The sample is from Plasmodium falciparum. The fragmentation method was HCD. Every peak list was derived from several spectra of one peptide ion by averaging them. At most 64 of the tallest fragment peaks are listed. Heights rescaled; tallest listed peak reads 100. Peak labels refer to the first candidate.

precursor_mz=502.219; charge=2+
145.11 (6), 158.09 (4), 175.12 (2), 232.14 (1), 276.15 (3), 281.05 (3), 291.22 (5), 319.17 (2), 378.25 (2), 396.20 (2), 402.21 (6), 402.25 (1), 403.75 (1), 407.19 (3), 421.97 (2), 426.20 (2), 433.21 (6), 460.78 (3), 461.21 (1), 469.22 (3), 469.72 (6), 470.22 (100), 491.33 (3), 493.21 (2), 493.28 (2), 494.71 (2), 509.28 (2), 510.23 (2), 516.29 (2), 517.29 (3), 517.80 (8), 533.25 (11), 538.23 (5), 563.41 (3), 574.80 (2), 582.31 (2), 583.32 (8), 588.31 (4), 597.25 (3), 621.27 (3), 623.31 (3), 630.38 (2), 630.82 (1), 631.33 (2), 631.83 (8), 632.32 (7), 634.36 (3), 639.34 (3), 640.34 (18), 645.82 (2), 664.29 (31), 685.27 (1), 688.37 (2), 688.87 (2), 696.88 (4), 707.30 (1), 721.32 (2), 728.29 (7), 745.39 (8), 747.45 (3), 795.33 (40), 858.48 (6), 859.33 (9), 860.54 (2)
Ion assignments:
ion	m/z
y(1)	175.12
y(2)	232.14
y(3)	319.17
y(5)	597.25
y(6)	728.29
b(1)	276.15
b(2)	407.19
b(3)	538.23
b(4)	685.27
y(1)-NH3	158.09
y(4)-CH4SO	402.21
y(5)-CH4SO	533.25
y(6)-CH4SO	664.29
b(4)-CH4SO	621.27
a(3)	510.23
p-CH4SO^2	470.22
p-H2O^2	493.21
tag ion	145.11
Plausible peptides:
* [+144.1021]-MMMM[+15.9949]SGR (highly likely, 85%)
Mods: an iTRAQ 4-plex tag on the N-terminus and oxidation on M4; Chemical formula: C35[13C]3H70N11[15N]O11S4; Bond coverage: 6 of 6